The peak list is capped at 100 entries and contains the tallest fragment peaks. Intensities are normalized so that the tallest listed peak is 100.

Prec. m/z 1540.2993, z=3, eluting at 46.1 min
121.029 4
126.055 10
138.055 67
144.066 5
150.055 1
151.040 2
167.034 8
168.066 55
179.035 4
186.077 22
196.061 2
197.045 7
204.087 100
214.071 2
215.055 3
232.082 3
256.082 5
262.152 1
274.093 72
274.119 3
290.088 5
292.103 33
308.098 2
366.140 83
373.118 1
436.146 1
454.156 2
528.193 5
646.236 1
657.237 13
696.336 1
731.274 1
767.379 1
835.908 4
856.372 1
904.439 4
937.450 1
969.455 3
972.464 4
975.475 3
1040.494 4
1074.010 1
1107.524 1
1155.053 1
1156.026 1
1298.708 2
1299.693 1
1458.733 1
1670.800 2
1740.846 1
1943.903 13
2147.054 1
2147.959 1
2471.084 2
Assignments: 262.152 = y2, 646.236 = b5, 856.372 = b7, 969.455 = b8, 1040.494 = b9, 138.055 = HexNAc fragment, 144.066 = HexNAc fragment, 168.066 = HexNAc-2H2O, 186.077 = HexNAc-H2O, 204.087 = HexNAc, 274.093 = NeuAc-H2O, 292.103 = NeuAc, 366.140 = HexHexNAc, 528.193 = Hex2HexNAc, 657.237 = HexHexNAcNeuAc, 972.464 = Y1++, 1074.010 = Y2++, 1740.846 = Y0, 373.118 = internal C[Carbamidomethyl]PD, 696.336 = internal PDC[Carbamidomethyl]PLL
Candidate peptides:
1. LC[Carbamidomethyl]PDC[Carbamidomethyl]PLLAPLNDSR carrying about 2878 Da of N-glycan of unsettled composition | good, 90%
Measured neutral mass: 4617.876 Da

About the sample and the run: Source species: Homo sapiens. Experimental condition: material: conditioned medium; extract: GFP-trap immunoprecipitation after DTBP cross-linking. The digestion used trypsin. Fragment spectra were generated by HCD and measured on Q Exactive HF.